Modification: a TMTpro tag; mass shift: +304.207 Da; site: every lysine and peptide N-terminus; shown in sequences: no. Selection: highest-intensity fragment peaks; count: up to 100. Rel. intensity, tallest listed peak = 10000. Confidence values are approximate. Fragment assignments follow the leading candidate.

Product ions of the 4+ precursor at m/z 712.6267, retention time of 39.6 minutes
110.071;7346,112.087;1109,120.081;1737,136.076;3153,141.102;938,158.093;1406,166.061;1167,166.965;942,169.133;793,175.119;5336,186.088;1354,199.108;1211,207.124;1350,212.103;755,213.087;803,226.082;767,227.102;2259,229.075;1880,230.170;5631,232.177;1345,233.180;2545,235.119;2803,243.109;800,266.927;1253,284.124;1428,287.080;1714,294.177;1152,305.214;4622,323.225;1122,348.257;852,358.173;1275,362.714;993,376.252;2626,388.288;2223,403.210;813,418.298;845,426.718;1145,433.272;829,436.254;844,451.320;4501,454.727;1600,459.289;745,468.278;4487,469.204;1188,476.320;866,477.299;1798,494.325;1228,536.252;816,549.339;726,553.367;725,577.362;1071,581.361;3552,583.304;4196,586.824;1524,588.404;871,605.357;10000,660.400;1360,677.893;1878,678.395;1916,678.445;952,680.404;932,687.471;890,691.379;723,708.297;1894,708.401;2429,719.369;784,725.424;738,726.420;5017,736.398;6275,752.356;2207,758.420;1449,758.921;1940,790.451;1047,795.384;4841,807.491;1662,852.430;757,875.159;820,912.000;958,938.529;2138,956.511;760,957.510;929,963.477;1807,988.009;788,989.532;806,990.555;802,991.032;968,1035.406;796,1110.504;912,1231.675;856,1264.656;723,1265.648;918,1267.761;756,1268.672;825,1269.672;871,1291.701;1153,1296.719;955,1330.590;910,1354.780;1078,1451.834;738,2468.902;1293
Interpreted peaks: {"112.087": "imm. R-NH3", "136.076": "imm. Y", "158.093": "y1-NH3+", "175.119": "y1+", "243.109": "int(GGQ)", "284.124": "int(PEG)", "305.214": "whole tag", "348.257": "a1+", "376.252": "b1+", "459.289": "b2-H2O+", "469.204": "int(PEGGQ)", "477.299": "b2+", "577.362": "a3+", "605.357": "b3+", "708.401": "a4+", "719.369": "b4-NH3+", "726.420": "y9-CH4SO++", "736.398": "b4+", "758.420": "y9++", "758.921": "y9++ M+1", "1354.780": "y8-CH4SO+", "1451.834": "y9-CH4SO+"}
Peptide: ATQMPEGGQGAPPM(+15.99)YQLYKR [very likely]
Monoisotopic mass: 2846.4705 Da
Precursor error: +2.5 ppm
Backbone bonds with an ion: 6 of 19
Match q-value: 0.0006
From protein: DNA-dependent protein kinase catalytic subunit (PRKDC, P78527)
Protein positions: 945-964

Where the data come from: This sample is of Homo sapiens origin. Recorded for this sample: strain: LNCaP; material: nuclear lysate. Protein cleavage by trypsin. Peptides were fragmented with HCD and the spectra were recorded on Orbitrap Exploris 480.